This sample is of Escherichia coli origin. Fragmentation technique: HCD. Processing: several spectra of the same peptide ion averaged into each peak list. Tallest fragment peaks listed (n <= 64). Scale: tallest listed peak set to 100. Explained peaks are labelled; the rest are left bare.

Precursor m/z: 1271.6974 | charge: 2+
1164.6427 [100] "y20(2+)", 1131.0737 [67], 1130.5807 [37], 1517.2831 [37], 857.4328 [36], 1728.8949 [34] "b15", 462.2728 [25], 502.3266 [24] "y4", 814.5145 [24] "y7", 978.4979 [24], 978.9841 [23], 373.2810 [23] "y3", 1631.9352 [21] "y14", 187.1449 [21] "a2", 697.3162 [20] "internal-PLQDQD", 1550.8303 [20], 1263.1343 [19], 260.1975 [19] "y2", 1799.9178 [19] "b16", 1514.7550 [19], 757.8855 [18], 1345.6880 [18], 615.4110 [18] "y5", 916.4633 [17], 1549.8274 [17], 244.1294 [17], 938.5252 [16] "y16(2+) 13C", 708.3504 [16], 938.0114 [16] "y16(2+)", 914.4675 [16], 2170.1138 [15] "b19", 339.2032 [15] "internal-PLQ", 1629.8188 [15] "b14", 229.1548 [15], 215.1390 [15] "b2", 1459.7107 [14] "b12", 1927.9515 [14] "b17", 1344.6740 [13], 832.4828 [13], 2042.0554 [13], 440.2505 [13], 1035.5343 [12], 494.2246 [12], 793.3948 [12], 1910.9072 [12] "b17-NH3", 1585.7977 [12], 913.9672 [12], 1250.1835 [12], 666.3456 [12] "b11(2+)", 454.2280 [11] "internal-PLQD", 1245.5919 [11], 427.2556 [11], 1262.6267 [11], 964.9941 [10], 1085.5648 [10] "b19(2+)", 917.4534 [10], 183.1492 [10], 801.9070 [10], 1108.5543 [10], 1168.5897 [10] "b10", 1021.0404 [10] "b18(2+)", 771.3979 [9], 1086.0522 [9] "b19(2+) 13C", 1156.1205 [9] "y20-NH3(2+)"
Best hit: TIPLQDQDTRYQGLVAQIELLK - 0.99
Calculated mass: 2541.3803 Da
Intensity explained: 44%
Source protein: Chaperedoxin (cnoX, P77395)
Position in protein: 173-194
Organism: Escherichia coli